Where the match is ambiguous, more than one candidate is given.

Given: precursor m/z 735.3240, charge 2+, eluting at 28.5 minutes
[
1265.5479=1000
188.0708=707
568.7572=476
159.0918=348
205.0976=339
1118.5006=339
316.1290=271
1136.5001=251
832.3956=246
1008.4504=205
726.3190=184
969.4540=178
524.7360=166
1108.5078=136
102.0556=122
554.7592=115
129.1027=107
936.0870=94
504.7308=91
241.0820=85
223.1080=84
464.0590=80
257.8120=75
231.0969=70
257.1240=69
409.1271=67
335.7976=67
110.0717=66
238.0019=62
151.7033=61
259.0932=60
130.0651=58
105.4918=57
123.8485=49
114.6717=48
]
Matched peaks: 205.0976 = y1 +W; 832.3956 = y7; 969.4540 = y8 +H; 259.0932 = b2 +EE; 1008.4504 = b8; 504.7308 = b8(2+); 1136.5001 = b10 +GA; 568.7572 = b10(2+); 1265.5479 = b11 +E; 316.1290 = y2-H2O; 241.0820 = b2-H2O; 1118.5006 = b10-H2O; 102.0556 = a1; 231.0969 = a2; 1108.5078 = a10; 726.3190 = prec-H2O(2+); 110.0717 = immonium H; 159.0918 = immonium W
Top hit: EENQHRVDGAEW, 99%
Mods: none
Formula: C61H88N20O23
Calculated mass: 1468.6331 Da
Explained intensity: 69%
Bonds covered: 6 of 11
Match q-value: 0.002
Species: Homo sapiens
Observed mass: 1468.633 Da
Order not shown by the fragments: N3-Q4, R6-D8, G9-A10

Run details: The sample analysed here came from Homo sapiens. Data were acquired on peptides that had not been treated with a protease. These spectra were measured on Q Exactive HF.